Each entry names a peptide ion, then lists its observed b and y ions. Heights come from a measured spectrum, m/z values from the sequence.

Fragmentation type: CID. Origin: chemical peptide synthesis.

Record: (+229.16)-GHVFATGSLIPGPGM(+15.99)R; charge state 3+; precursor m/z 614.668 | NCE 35
[315.655:160] "y6++";
[371.216:30] "b5++";
[372.197:30] "y7++";
[421.740:30] "b6++";
[450.250:40] "b7++";
[472.255:20] "y9++";
[476.229:30] "y4";
[493.766:110] "b8++";
[500.766:10] "y10++";
[523.319:40] "b3";
[533.250:60] "y5";
[550.309:1000] "b9++";
[586.808:70] "y12++";
[606.851:220] "b10++";
[630.303:900] "y6";
[655.377:30] "b11++";
[660.342:20] "y13++";
[670.387:30] "b4";
[683.888:20] "b12++";
[709.877:10] "y14++";
[732.414:10] "b13++";
[741.424:30] "b5";
[743.387:150] "y7";
[760.925:30] "b14++";
[834.443:50] "b15++";
[842.472:100] "b6";
[856.471:20] "y8";
[943.503:10] "y9";
[1000.524:10] "y10";
[1099.610:20] "b9";
[1212.694:40] "b10"

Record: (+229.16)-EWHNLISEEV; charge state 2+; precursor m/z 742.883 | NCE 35
[455.243:1000] "b5++";
[470.740:333] "y8++";
[511.785:667] "b6++";
[555.301:333] "b7++";
[576.288:167] "y5";
[619.822:833] "b8++";
[682.351:333] "b3";
[684.343:1000] "b9++";
[689.372:167] "y6";
[796.394:333] "b4";
[909.478:500] "b5";
[1022.562:667] "b6"

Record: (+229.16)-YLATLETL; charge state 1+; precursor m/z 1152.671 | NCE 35
[393.234:333] "b1";
[475.276:250] "y4";
[506.318:542] "b2";
[577.355:667] "b3";
[647.361:83] "y6";
[678.402:917] "b4";
[760.445:875] "y7";
[791.486:542] "b5";
[920.529:1000] "b6";
[1021.577:917] "b7"

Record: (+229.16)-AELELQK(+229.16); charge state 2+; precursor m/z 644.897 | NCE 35
[301.207:320] "b1";
[376.276:550] "y1";
[430.250:940] "b2";
[494.797:20] "y6++";
[504.334:450] "y2";
[543.334:540] "b3";
[617.418:910] "y3";
[672.377:1000] "b4";
[746.461:580] "y4";
[785.461:500] "b5";
[859.545:810] "y5";
[913.519:460] "b6";
[988.588:390] "y6"

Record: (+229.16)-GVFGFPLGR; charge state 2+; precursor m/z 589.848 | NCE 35
[175.119:50] "y1";
[232.140:20] "y2";
[287.192:200] "b1";
[345.224:10] "y3";
[386.260:290] "b2";
[442.277:230] "y4";
[533.328:260] "b3";
[646.367:200] "y6";
[737.418:1000] "b5";
[793.436:480] "y7";
[834.471:30] "b6";
[892.504:130] "y8";
[947.555:220] "b7";
[1004.577:230] "b8"

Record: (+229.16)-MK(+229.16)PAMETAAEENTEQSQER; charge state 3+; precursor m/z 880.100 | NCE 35
[304.162:20] "y2";
[359.738:90] "b2++";
[361.211:40] "b1";
[408.264:20] "b3++";
[432.220:50] "y3";
[439.204:20] "y7++";
[443.783:130] "b4++";
[509.303:180] "b5++";
[519.252:180] "y4";
[560.747:130] "y9++";
[573.824:580] "b6++";
[624.348:570] "b7++";
[625.268:200] "y10++";
[647.311:270] "y5";
[659.867:660] "b8++";
[660.787:290] "y11++";
[695.385:640] "b9++";
[696.305:310] "y12++";
[718.469:150] "b2";
[746.829:60] "y13++";
[759.907:1000] "b10++";
[776.353:220] "y6";
[811.350:40] "y14++";
[815.521:150] "b3";
[824.428:630] "b11++";
[881.449:20] "b12++";
[886.558:10] "b4";
[912.389:30] "y16++";
[931.973:140] "b13++";
[960.916:20] "y17++";
[991.444:360] "y8";
[996.495:150] "b14++";
[1017.599:60] "b5";
[1060.524:250] "b15++";
[1104.040:140] "b16++";
[1120.487:370] "y9";
[1139.545:70] "y18++";
[1146.642:90] "b6";
[1168.069:50] "b17++";
[1232.590:370] "b18++";
[1247.689:60] "b7";
[1249.529:290] "y10";
[1318.726:90] "b8";
[1320.566:270] "y11";
[1389.763:50] "b9";
[1391.603:130] "y12";
[1492.651:100] "y13";
[1518.806:30] "b10";
[1621.694:30] "y14";
[1647.849:20] "b11";
[1752.734:10] "y15";
[1761.892:10] "b12";
[1920.824:30] "y17"

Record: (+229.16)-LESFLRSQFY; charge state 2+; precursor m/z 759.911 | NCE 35
[329.150:60] "y2";
[343.254:170] "b1";
[457.208:20] "y3";
[472.297:180] "b2";
[480.751:10] "y7++";
[488.295:300] "b6++";
[524.267:10] "y8++";
[531.811:70] "b7++";
[544.240:70] "y4";
[559.329:120] "b3";
[588.788:20] "y9++";
[595.840:330] "b8++";
[669.374:1000] "b9++";
[700.341:90] "y5";
[706.397:190] "b4";
[813.425:60] "y6";
[819.481:180] "b5";
[960.494:70] "y7";
[975.582:260] "b6";
[1047.526:280] "y8";
[1062.615:30] "b7";
[1176.568:230] "y9";
[1190.673:40] "b8";
[1337.741:20] "b9"

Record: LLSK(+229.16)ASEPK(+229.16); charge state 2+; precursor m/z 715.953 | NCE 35
[376.276:100] "y1";
[473.328:1000] "y2";
[528.319:10] "b8++";
[559.353:140] "y6++";
[602.371:60] "y3";
[602.869:610] "y7++";
[659.411:100] "y8++";
[671.465:240] "b4";
[689.403:300] "y4";
[742.502:130] "b5";
[760.440:130] "y5";
[829.534:90] "b6";
[958.577:760] "b7";
[1055.630:20] "b8";
[1204.730:20] "y7"

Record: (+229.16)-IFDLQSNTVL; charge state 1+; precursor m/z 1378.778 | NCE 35
[490.323:50] "b2";
[605.350:560] "b3";
[718.434:200] "b4";
[846.492:440] "b5";
[933.524:200] "b6";
[1047.567:350] "b7";
[1148.615:620] "b8";
[1247.683:1000] "b9"

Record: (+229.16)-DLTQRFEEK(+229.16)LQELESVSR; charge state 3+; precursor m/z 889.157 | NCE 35
[345.197:217] "b1";
[345.693:43] "y6++";
[422.248:43] "b5++";
[448.251:478] "y4";
[458.281:87] "b2";
[559.329:87] "b3";
[560.303:261] "b7++";
[577.294:87] "y5";
[624.825:217] "b8++";
[687.387:87] "b4";
[690.378:435] "y6";
[709.414:478] "y10++";
[773.936:217] "y11++";
[803.454:304] "b9++";
[819.421:174] "y7";
[843.489:87] "b5";
[859.996:130] "b10++";
[911.991:261] "y13++";
[924.025:348] "b11++";
[947.479:174] "y8";
[988.546:261] "b12++";
[990.557:130] "b6";
[1045.088:130] "b13++";
[1054.071:43] "y15++";
[1060.563:174] "y9";
[1104.595:174] "y16++";
[1109.610:1000] "b14++";
[1119.600:174] "b7";
[1153.126:261] "b15++";
[1161.137:565] "y17++";
[1246.176:869] "b17++";
[1248.642:435] "b8";
[1417.821:130] "y10";
[1546.864:43] "y11"

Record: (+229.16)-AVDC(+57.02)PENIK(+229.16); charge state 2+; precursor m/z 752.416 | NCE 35
[301.207:130] "b1";
[376.276:330] "y1";
[400.276:130] "b2";
[415.253:10] "y5++";
[489.360:50] "y2";
[515.303:980] "b3";
[602.316:30] "y8++";
[603.403:270] "y3";
[675.333:180] "b4";
[732.445:100] "y4";
[829.498:220] "y5";
[901.429:140] "b6";
[989.529:1000] "y6";
[1015.472:90] "b7";
[1104.556:180] "y7";
[1128.556:180] "b8";
[1203.624:170] "y8"

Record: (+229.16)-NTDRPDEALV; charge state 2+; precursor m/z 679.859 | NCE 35
[231.170:20] "y2";
[344.213:60] "b1";
[400.219:20] "y7++";
[407.224:20] "b5++";
[445.261:40] "b2";
[457.733:30] "y8++";
[464.738:910] "b6++";
[508.256:120] "y9++";
[529.259:410] "b7++";
[546.277:20] "y5";
[560.288:570] "b3";
[564.778:490] "b8++";
[621.320:1000] "b9++";
[643.330:80] "y6";
[716.389:90] "b4";
[799.431:390] "y7";
[914.458:30] "y8";
[928.469:30] "b6";
[1015.505:60] "y9";
[1057.511:10] "b7";
[1128.548:30] "b8";
[1241.632:10] "b9"

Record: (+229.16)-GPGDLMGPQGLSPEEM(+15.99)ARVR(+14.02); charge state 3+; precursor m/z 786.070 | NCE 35
[258.174:20] "y4++";
[287.192:60] "b1";
[288.203:20] "y2";
[331.692:40] "y5++";
[384.244:10] "b2";
[396.213:60] "y6++";
[441.266:30] "b3";
[444.304:10] "y3";
[460.735:10] "y7++";
[509.261:60] "y8++";
[515.341:30] "y4";
[552.777:30] "y9++";
[556.293:870] "b4";
[609.319:20] "y10++";
[637.830:30] "y11++";
[662.377:30] "y5";
[669.377:180] "b5";
[701.859:30] "y12++";
[750.385:130] "y13++";
[791.419:10] "y6";
[800.417:300] "b6";
[844.416:40] "y15++";
[857.439:360] "b7";
[900.958:1000] "y16++";
[920.462:20] "y7";
[954.492:80] "b8";
[958.472:30] "y17++";
[986.983:40] "y18++";
[1017.515:80] "y8";
[1035.003:200] "b18++";
[1082.550:100] "b9";
[1084.537:250] "b19++";
[1104.547:50] "y9";
[1139.572:100] "b10";
[1252.656:90] "b11";
[1339.688:90] "b12";
[1565.783:50] "b14";
[1694.826:30] "b15"